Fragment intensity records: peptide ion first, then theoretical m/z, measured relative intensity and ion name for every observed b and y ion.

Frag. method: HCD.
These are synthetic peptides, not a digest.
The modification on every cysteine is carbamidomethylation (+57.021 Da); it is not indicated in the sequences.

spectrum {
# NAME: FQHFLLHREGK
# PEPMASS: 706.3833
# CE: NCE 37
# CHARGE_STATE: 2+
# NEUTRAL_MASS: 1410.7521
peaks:
(147.11 : 30) [y1]
(204.13 : 40) [y2]
(276.13 : 120) [b2]
(333.18 : 40) [y3]
(370.21 : 40) [y6²⁺]
(413.19 : 660) [b3]
(489.28 : 220) [y4]
(500.29 : 70) [y8²⁺]
(540.30 : 30) [b8²⁺]
(560.26 : 110) [b4]
(568.82 : 300) [y9²⁺]
(626.34 : 540) [y5]
(633.33 : 30) [b10²⁺]
(673.35 : 80) [b5]
(739.42 : 570) [y6]
(786.43 : 30) [b6]
(852.51 : 940) [y7]
(999.57 : 1000) [y8]
(1136.63 : 450) [y9]
}

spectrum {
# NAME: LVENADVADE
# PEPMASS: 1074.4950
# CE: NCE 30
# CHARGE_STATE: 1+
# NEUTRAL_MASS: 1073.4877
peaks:
(148.06 : 60) [y1]
(213.16 : 600) [b2]
(263.09 : 130) [y2]
(334.12 : 100) [y3]
(342.20 : 250) [b3]
(433.19 : 60) [y4]
(456.25 : 270) [b4]
(527.28 : 560) [b5]
(642.31 : 1000) [b6]
(741.38 : 320) [b7]
(812.41 : 90) [b8]
(927.44 : 40) [b9]
}

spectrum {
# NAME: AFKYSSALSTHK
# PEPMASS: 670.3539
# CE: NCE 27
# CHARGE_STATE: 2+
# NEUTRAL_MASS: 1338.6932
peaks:
(147.11 : 80) [y1]
(219.11 : 100) [b2]
(284.17 : 120) [y2]
(347.21 : 100) [b3]
(385.22 : 60) [y3]
(472.25 : 140) [y4]
(497.25 : 50) [y9²⁺]
(510.27 : 310) [b4]
(561.30 : 840) [y10²⁺]
(585.34 : 70) [y5]
(597.30 : 190) [b5]
(634.84 : 130) [y11²⁺]
(656.37 : 90) [y6]
(684.34 : 40) [b6]
(743.40 : 180) [y7]
(830.44 : 670) [y8]
(868.46 : 70) [b8]
(993.50 : 1000) [y9]
(1121.59 : 170) [y10]
(1193.59 : 50) [b11]
}

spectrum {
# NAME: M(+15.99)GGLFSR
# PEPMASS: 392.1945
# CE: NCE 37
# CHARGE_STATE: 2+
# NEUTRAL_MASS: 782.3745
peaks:
(175.12 : 850) [y1]
(205.06 : 320) [b2]
(262.09 : 130) [b3]
(262.15 : 790) [y2]
(409.22 : 1000) [y3]
(522.30 : 300) [y4]
(579.32 : 380) [y5]
(636.35 : 490) [y6]
}

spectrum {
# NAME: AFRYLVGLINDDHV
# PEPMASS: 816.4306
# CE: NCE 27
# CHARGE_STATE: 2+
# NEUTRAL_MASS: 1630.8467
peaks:
(255.15 : 470) [y2]
(370.17 : 360) [y3]
(375.21 : 90) [b3]
(485.20 : 120) [y4]
(599.24 : 330) [y5]
(651.36 : 100) [b5]
(712.33 : 140) [y6]
(750.43 : 310) [b6]
(757.89 : 1000) [b13²⁺]
(882.43 : 380) [y8]
(920.54 : 220) [b8]
(981.50 : 150) [y9]
(1033.62 : 270) [b9]
(1147.66 : 60) [b10]
(1257.65 : 50) [y11]
(1262.69 : 370) [b11]
(1377.72 : 530) [b12]
}

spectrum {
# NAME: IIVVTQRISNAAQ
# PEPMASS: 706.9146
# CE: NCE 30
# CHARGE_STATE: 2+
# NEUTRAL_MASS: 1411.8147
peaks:
(147.08 : 670) [y1]
(218.11 : 360) [y2]
(227.18 : 1000) [b2]
(289.15 : 70) [y3]
(326.24 : 500) [b3]
(403.19 : 30) [y4]
(425.31 : 70) [b4]
(490.23 : 50) [y5]
(505.82 : 10) [b9²⁺]
(526.36 : 20) [b5]
(562.84 : 40) [b10²⁺]
(598.36 : 80) [b11²⁺]
(603.31 : 20) [y6]
(759.41 : 100) [y7]
(810.52 : 130) [b7]
(887.47 : 150) [y8]
(923.60 : 130) [b8]
(988.52 : 510) [y9]
(1010.64 : 110) [b9]
(1087.59 : 410) [y10]
(1124.68 : 110) [b10]
(1186.65 : 550) [y11]
(1195.72 : 170) [b11]
(1266.75 : 300) [b12]
(1299.74 : 20) [y12]
}

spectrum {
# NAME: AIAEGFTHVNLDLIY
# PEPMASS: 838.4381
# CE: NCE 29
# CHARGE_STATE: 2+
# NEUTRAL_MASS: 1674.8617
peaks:
(182.08 : 160) [y1]
(185.13 : 390) [b2]
(256.17 : 180) [b3]
(295.17 : 430) [y2]
(385.21 : 110) [b4]
(408.25 : 10) [y3]
(442.23 : 40) [b5]
(520.76 : 130) [b10²⁺]
(577.30 : 80) [b11²⁺]
(589.30 : 20) [b6]
(634.82 : 1000) [b12²⁺]
(690.35 : 20) [b7]
(691.36 : 130) [b13²⁺]
(827.40 : 100) [b8]
(926.47 : 160) [b9]
(986.53 : 10) [y8]
(1040.52 : 120) [b10]
(1087.58 : 10) [y9]
(1153.60 : 120) [b11]
(1234.65 : 10) [y10]
(1268.63 : 870) [b12]
(1291.67 : 30) [y11]
(1381.71 : 840) [b13]
(1420.71 : 10) [y12]
(1491.75 : 30) [y13]
(1494.80 : 50) [b14]
}

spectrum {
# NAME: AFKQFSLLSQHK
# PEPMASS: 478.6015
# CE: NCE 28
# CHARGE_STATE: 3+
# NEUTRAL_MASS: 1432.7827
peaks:
(147.11 : 300) [y1]
(219.11 : 350) [b2]
(250.13 : 100) [y4²⁺]
(284.17 : 250) [y2]
(306.68 : 250) [y5²⁺]
(355.19 : 150) [b6²⁺]
(363.22 : 100) [y6²⁺]
(412.23 : 100) [y3]
(475.27 : 100) [b4]
(499.26 : 1000) [y4]
(544.30 : 150) [y9²⁺]
(612.35 : 1000) [y5]
(622.33 : 100) [b5]
(681.88 : 250) [y11²⁺]
(709.37 : 250) [b6]
(725.43 : 250) [y6]
(812.46 : 100) [y7]
(822.45 : 200) [b7]
(959.53 : 50) [y8]
}

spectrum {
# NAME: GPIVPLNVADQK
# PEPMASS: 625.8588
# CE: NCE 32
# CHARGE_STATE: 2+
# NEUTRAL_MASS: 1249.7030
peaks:
(147.11 : 10) [y1]
(155.08 : 370) [b2]
(268.17 : 600) [b3]
(275.17 : 50) [y2]
(367.23 : 110) [b4]
(390.20 : 50) [y3]
(442.75 : 60) [y8²⁺]
(461.24 : 80) [y4]
(492.28 : 20) [y9²⁺]
(560.30 : 40) [y5]
(674.35 : 90) [y6]
(787.43 : 40) [y7]
(884.48 : 1000) [y8]
(983.55 : 140) [y9]
(1096.64 : 30) [y10]
}